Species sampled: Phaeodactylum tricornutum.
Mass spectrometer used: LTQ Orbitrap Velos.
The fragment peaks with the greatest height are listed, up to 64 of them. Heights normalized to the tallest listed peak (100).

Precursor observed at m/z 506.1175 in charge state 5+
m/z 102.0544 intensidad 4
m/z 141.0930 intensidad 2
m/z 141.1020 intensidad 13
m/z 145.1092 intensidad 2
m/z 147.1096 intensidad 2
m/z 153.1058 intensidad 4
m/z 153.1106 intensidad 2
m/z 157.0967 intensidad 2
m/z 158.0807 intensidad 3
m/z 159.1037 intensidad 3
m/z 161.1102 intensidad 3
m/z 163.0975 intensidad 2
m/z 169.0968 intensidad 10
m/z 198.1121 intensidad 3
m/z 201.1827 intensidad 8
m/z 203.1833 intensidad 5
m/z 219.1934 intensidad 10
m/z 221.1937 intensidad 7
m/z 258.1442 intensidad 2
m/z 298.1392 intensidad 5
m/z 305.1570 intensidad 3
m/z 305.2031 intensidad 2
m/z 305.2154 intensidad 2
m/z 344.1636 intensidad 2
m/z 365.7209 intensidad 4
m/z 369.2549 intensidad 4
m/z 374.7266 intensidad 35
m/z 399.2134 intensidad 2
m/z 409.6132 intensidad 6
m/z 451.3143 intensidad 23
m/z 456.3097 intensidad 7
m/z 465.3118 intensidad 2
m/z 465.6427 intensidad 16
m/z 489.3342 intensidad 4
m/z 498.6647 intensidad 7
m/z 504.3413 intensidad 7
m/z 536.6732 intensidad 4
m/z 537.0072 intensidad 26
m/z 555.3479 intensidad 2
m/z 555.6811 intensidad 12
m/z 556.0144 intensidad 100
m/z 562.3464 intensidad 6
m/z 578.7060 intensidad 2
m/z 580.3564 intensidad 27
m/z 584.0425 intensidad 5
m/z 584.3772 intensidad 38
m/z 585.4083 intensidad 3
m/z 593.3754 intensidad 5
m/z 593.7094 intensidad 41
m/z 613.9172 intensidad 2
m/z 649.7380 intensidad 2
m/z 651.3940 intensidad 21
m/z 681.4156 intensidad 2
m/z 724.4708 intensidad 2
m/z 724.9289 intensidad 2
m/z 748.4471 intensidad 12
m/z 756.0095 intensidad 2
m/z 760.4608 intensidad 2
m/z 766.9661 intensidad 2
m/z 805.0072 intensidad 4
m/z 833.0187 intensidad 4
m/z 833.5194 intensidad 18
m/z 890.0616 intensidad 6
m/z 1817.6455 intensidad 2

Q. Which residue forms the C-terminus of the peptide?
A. It is lysine (K).

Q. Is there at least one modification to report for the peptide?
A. Yes, it bears an iTRAQ 8-plex tag on the N-terminus, an iTRAQ 8-plex tag on K1, an iTRAQ 8-plex tag on K2 and an iTRAQ 8-plex tag on K13.

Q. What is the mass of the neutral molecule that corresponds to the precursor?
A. In daltons, 2525.551, from (m/z − 1.00728) × 5.

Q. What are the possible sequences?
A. [+304.2054]-K[+304.2054]K[+304.2054]GPAVDGLPAEK[+304.2054], probability 0.99

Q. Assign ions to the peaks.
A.
- b8+++, 556.01
- b9+++, 593.71
- y4++, 374.73
- y2, 580.36
- b7+++, 537.01
- y1, 451.31
- y3, 651.39
- b8++, 833.52
- b5+++, 465.64
- PA-CO internal, 141.10
- y4, 748.45
- PA internal, 169.10
- b6+++, 498.66
- b3+++, 409.61
- y2-H2O, 562.35
- b9++, 890.06
- PAE internal, 298.14
- y4-H2O++, 365.72
- b1++, 369.25
- immonium E, 102.05
- b7++, 805.01
- b2++, 585.41
- b3++, 613.92
- b11+++, 649.74
- cleaved tag, 305.22